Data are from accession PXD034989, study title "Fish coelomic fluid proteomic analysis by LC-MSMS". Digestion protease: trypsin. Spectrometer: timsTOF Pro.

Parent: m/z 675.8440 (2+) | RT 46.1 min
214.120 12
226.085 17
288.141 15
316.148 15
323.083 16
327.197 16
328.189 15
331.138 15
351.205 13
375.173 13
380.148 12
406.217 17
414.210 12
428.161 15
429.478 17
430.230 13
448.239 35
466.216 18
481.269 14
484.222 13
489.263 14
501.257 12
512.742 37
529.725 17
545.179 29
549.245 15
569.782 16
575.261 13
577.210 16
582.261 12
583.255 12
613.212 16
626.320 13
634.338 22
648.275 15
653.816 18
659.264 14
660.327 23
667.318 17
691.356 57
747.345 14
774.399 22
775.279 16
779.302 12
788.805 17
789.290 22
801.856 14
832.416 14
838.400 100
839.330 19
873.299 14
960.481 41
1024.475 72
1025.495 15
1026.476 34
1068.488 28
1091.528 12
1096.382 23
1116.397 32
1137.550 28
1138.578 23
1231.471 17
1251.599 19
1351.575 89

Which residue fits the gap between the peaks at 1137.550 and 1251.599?
The separation is 114.049, consistent with asparagine (N) at residue mass 114.043.

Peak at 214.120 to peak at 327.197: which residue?
They sit 113.077 apart, and that matches leucine or isoleucine (L/I) (residue mass 113.084).

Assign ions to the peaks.
448.239: y4, 634.338: y6, 691.356: y7, 838.400: y8, 1024.475: y9, 512.742: y9^2, 1137.550: y10, 1251.599: y11, 214.120: b2, 327.197: b3, 660.327: b5, 430.230: y4-H2O, 774.399: y8-CH4SO, 960.481: y9-CH4SO, 667.318: parent-NH3^2, 414.210: internal-NIW

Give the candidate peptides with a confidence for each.
VNIWM(ox)GSVAETK [99%]

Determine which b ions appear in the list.
b2, b3 and b5.

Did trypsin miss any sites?
None.